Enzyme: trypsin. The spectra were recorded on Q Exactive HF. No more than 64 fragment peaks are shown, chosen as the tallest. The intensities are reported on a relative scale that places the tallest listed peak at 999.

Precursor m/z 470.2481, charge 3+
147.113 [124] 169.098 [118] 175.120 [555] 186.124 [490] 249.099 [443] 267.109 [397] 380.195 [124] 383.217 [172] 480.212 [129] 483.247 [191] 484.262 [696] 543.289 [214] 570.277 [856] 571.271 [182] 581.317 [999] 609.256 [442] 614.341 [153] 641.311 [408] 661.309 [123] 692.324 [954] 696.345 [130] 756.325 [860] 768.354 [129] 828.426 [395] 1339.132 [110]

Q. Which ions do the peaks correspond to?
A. {"175.120": "y1 +R", "383.217": "y3 +AH", "484.262": "y4 +T", "581.317": "y5 +P", "696.345": "y6 +D", "543.289": "b4", "828.426": "b7 +VAD"}

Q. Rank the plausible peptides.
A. RKEEVADPTAHR, probability 0.99

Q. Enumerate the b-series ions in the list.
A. b4 and b7.

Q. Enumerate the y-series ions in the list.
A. y1, y3, y4, y5 and y6.

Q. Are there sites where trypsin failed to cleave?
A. 2, namely after R1 and K2.